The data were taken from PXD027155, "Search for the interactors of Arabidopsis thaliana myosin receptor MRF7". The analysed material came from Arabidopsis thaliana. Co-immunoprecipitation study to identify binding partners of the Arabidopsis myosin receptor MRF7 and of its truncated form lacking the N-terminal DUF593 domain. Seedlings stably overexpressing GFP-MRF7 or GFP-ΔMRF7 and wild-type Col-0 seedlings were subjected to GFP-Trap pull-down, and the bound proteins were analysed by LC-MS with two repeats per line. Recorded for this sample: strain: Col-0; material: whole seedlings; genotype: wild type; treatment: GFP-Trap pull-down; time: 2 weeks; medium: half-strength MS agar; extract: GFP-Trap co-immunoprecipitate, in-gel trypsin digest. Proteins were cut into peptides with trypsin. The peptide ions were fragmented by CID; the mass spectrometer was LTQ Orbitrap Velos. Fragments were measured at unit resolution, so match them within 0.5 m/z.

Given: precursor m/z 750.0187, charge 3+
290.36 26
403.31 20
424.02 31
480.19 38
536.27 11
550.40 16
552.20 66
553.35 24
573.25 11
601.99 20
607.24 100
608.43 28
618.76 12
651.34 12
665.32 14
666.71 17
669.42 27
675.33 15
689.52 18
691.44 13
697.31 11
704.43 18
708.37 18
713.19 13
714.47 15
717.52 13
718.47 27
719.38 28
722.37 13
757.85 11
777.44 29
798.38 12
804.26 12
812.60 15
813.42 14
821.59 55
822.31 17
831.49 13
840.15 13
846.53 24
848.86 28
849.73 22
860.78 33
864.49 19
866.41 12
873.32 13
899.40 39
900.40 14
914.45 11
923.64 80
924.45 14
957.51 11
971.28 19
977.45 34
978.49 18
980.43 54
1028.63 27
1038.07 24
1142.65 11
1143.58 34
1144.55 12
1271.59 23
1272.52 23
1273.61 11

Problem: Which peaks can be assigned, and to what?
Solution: 290.36 -> y2+, 403.31 -> y3+, 550.40 -> y4+, 607.24 -> y5+, 899.40 -> y7+, 1143.58 -> y9+, 1271.59 -> y10+, 848.86 -> y14++, 552.20 -> b4+, 777.44 -> b6+, 864.49 -> b7+, 977.45 -> b8+, 675.33 -> b11++, 821.59 -> b13++, 923.64 -> b15++, 980.43 -> b16++, 718.47 -> y6-H2O+, 719.38 -> y6-NH3+, 601.99 -> b10-H2O++, 812.60 -> b13-H2O++, 914.45 -> b15-H2O++, 1028.63 -> y8+ or b17-H2O++, 608.43 -> y5+ iso1, 900.40 -> y7+ iso1, 978.49 -> b8+ iso1, 1144.55 -> y9+ iso1, 1272.52 -> y10+ iso1

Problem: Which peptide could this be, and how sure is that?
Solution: HWDLPQSLQDEYEGFLDR
Match confidence: 99%

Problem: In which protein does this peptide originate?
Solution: Myrosinase 2 (TGG2, Q9C5C2), residues 171 to 188 (shared; other genes: 4).

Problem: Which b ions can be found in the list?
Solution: b4, b6, b7, b8, b11, b13, b15 and b16.